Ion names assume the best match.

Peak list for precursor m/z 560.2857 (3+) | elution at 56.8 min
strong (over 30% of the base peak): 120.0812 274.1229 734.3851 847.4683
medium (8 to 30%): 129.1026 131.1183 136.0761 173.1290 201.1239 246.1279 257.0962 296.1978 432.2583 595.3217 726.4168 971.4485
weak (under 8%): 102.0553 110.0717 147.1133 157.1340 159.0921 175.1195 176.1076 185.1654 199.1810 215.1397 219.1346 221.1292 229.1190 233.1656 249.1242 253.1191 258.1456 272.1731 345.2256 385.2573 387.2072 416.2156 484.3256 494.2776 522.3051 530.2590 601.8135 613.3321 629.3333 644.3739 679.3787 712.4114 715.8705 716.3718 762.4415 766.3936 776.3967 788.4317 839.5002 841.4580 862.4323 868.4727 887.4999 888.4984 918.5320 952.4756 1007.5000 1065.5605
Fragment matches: {"120.0812": "imm F", "595.3217": "y5", "136.0761": "imm Y", "432.2583": "y4", "971.4485": "b8", "221.1292": "a2", "716.3718": "y12(2+) iso1", "766.3936": "y13(2+)", "175.1195": "y1", "715.8705": "y12(2+)", "601.8135": "y10(2+)", "345.2256": "y3", "952.4756": "y8", "258.1456": "int SGI", "110.0717": "imm H", "102.0553": "imm E", "249.1242": "b2", "1065.5605": "y9"}
Possible sequences:
1. FTVEHLDELYSGIR (0.99)
Modified residues: none | Chemical formula: C76H115N19O24 | Theoretical neutral mass: 1677.8362 Da | Precursor error: -0.6 ppm | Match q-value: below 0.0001

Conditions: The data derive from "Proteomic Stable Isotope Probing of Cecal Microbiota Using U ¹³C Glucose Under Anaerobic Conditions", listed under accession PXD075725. The sample: organism: mouse cecal microbiota; treatment: 100% U-13C glucose labelling; medium: deoxygenated M9 medium with 0.3 g/L sodium thioglycolate; setting: anaerobic incubation. Cleaved with trypsin. The measurements used Orbitrap Fusion Lumos as the mass spectrometer and HCD for fragmentation.